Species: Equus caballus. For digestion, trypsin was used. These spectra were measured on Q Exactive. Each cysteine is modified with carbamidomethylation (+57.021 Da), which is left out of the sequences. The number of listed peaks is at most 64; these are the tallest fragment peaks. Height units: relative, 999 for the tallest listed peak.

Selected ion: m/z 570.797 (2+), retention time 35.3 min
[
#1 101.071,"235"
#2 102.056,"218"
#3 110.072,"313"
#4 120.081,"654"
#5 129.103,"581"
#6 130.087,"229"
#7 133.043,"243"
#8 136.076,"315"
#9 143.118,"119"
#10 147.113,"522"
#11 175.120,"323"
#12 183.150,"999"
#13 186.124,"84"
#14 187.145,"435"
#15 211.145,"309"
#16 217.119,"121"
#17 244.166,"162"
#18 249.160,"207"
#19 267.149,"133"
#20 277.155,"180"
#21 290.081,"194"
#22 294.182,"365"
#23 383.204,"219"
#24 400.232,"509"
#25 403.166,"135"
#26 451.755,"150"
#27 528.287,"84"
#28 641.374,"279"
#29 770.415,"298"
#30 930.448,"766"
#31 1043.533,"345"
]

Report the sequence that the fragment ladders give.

Neutral precursor mass: 1139.579 Da, from m/z 570.797 at charge 2+.

For the y series, read from the C-terminus and start from water plus a proton (19.018):
y1 175.120: +156.102 = R
y? 400.232: +225.112 = maybe P + Q; order not shown
y? 528.287: +128.055 = Q
y? 641.374: +113.087 = L/I
y? 770.415: +129.041 = E
y? 930.448: +160.033 = C(+57.02)
y? 1043.533: +113.085 = L/I
Going from the last y ion to the whole peptide (MH+): 97.05 = P

Reading, N- to C-terminus: PLCELQ[225.112 Da]R (unresolved stretches are given as masses). Read L as L or I.

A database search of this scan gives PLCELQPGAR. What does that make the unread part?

Gap 225.112 -> PGA (225.111)
Peptide mass: 1139.576 Da (calculated).

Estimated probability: 0.99
Matched peaks: immonium Q = 101.071; immonium E = 102.056; immonium C(cam) = 133.043; y1 = 175.120; a2 = 183.150; b2 = 211.145; internal CE = 290.081; y4-NH3 = 383.204; y4 = 400.232; internal LCE = 403.166; y5 = 528.287; y6 = 641.374; y7 = 770.415; y8 = 930.448; y9 = 1043.533